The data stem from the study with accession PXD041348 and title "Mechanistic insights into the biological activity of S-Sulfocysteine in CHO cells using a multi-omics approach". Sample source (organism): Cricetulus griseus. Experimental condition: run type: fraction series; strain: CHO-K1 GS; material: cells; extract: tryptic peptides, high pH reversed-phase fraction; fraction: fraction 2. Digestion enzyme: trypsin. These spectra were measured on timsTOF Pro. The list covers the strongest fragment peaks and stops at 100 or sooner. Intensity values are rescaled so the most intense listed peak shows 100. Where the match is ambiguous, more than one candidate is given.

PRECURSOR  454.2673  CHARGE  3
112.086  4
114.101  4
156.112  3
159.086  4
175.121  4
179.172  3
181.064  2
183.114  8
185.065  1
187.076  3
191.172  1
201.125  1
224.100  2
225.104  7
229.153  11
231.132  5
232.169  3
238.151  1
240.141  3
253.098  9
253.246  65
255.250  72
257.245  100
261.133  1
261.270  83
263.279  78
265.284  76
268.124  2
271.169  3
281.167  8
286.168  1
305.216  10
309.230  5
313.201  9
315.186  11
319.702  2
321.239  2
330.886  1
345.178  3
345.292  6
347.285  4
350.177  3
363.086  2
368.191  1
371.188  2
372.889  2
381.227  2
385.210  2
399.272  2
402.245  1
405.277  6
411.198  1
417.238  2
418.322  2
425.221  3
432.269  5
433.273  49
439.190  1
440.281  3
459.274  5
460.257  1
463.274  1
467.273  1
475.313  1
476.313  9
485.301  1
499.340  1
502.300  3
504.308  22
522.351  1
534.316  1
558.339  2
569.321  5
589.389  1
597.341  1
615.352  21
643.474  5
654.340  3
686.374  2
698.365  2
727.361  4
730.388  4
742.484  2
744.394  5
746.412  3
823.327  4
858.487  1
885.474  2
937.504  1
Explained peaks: 175.12 = y1 +R, 402.25 = y3 +NL, 459.27 = y4 +G, 558.34 = y5 +V, 615.35 = y6 +G, 744.39 = y7 +E, 433.27 = b1 +[TMTpro]-Q, 504.31 = b2 +A, 727.36 = y7-NH3, 405.28 = a1, 476.31 = a2, 589.39 = a3, 112.09 = imm R-NH3, 305.22 = cleaved tag
Proposed sequence: [TMTpro]-QAIEGVGNLR, probability 99%
Theoretical neutral mass: 1359.7795 Da; Explained intensity: 17%; Bond coverage: 8 of 9; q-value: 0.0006; Neutral mass: 1359.780 Da; Residues the ladder does not order: N8-L9